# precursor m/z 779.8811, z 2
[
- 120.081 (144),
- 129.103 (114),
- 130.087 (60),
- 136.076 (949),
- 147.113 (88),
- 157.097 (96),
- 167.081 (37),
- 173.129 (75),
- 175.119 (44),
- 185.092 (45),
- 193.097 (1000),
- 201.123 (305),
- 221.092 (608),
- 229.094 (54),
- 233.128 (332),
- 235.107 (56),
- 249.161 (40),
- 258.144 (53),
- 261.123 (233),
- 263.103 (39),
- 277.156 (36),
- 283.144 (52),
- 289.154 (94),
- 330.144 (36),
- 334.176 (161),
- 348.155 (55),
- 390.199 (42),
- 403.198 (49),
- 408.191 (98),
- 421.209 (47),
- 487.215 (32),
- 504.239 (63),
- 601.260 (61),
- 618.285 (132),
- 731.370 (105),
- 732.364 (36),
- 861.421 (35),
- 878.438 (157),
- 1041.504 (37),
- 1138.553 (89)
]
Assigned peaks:
ion	m/z
y1	147.113
y3	390.199
y4	504.239
y5	618.285
y6	731.370
y7	878.438
y8	1041.504
y9	1138.553
b2	221.092
b3	334.176
b4	421.209
y1-H2O	129.103
y1-NH3	130.087
y2-H2O	258.144
y4-NH3	487.215
y5-NH3	601.260
b4-H2O	403.198
a2	193.097
internal-SP-CO	157.097
internal-SP-H2O	167.081
internal-LS-CO	173.129
internal-SP	185.092
internal-LS	201.123
internal-NN	229.094
internal-PY-CO	233.128
internal-YL-CO	249.161
internal-PY	261.123
internal-YL	277.156
internal-SPY-H2O	330.144
internal-SPY	348.155
internal-PYF	408.191
F immonium	120.081
Y immonium	136.076
Shortlist:
1) GYLSPYFINNNEK (prob. 0.99)
Modified residues: none; Formula: C72H103N17O22; Calculated monoisotopic mass: 1557.7464 Da; Precursor mass error: +0.8 ppm; Share of listed intensity explained: 94%; Order not fixed by the main ion series: G1-Y2, N11-E12

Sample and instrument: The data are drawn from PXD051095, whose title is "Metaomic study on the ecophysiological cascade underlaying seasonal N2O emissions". Bead-beating in TEAB/NaDOC/B-PER, TCA precipitation, urea, DTT/IAA, trypsin digestion, HLB SPE; nanoLC C18 150-min gradient on Q Exactive Plus, DDA top10 HCD. Experimental condition: organism: wastewater treatment plant microbial community; extract: total protein, tryptic peptides. The digest was prepared with trypsin. For these measurements the instrument was Q Exactive Plus and fragmentation was done by HCD.